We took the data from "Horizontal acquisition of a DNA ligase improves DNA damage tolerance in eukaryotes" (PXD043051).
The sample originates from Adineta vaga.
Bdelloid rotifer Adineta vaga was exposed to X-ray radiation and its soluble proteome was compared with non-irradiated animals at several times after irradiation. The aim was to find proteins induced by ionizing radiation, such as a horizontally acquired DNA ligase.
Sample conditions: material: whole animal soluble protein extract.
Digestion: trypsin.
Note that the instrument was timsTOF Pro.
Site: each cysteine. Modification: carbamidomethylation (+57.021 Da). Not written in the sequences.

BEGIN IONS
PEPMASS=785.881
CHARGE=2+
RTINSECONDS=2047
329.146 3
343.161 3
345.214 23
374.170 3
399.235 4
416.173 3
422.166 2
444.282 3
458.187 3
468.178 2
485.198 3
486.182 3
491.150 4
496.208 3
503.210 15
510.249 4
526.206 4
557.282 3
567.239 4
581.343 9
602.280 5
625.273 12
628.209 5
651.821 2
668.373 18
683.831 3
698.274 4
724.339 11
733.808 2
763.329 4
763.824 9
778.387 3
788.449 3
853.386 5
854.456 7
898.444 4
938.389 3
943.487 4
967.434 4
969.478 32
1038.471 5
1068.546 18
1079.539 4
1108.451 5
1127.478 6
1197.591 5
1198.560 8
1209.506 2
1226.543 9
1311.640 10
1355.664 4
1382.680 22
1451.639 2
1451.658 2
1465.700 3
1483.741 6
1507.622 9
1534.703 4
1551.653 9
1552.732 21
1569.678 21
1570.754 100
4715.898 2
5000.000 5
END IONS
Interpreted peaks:
| m/z | ion |
|---|---|
| 345.21 | y3 |
| 444.28 | y4 |
| 581.34 | y5 |
| 668.37 | y6 |
| 854.46 | y7 |
| 969.48 | y8 |
| 1068.55 | y9 |
| 1197.59 | y10 |
| 1311.64 | y11 |
| 1382.68 | y12 |
| 1483.74 | y13 |
| 374.17 | b4 |
| 503.21 | b5 |
| 602.28 | b6 |
| 1127.48 | b10 |
| 1226.54 | b11 |
| 1465.70 | y13-H2O |
| 485.20 | b5-H2O |
| 486.18 | b5-NH3 |
| 1209.51 | b11-NH3 |
| 1570.75 | prec |
| 343.16 | internal NEV |
| 458.19 | internal NEVD |
| 510.25 | internal WSHV |
| 526.21 | internal DWSH |
Peptide: STANEVDWSHVPTK, secure
Modified residues: none
Calculated mass: 1569.7423 Da
Bonds covered: 11 of 13
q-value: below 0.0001
Stretches of unproven order: P12-K14